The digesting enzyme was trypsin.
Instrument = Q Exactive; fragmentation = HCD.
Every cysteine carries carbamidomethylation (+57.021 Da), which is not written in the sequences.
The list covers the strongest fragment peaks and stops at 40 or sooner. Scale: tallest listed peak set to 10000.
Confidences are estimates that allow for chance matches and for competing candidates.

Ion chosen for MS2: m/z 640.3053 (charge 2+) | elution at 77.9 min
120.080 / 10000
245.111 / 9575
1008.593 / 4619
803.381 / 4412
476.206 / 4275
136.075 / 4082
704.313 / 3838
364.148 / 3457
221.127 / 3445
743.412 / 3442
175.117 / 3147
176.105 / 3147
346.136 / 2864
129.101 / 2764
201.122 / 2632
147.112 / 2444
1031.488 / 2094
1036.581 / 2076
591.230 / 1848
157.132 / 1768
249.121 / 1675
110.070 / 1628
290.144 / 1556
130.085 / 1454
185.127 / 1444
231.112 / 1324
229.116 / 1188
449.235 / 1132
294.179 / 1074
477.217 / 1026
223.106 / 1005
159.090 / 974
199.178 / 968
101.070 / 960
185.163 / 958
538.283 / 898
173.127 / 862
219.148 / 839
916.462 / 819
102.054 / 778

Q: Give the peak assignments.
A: 175.117 -> y1 +R, 290.144 -> y2 +D, 476.206 -> y4 +GE, 591.230 -> y5 +D, 704.313 -> y6 +I, 803.381 -> y7 +V, 916.462 -> y8 +I, 1031.488 -> y9 +D, 249.121 -> b2 +FT, 364.148 -> b3 +D, 231.112 -> b2-H2O, 346.136 -> b3-H2O, 221.127 -> a2, 201.122 -> internal DI-CO, 229.116 -> internal DI, 102.054 -> Imm-E, 120.080 -> Imm-F

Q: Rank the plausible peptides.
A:
- FTDIVIDGEDR [confident]

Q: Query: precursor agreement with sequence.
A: The m/z calculates to 640.3119, so the error is -10.3 ppm.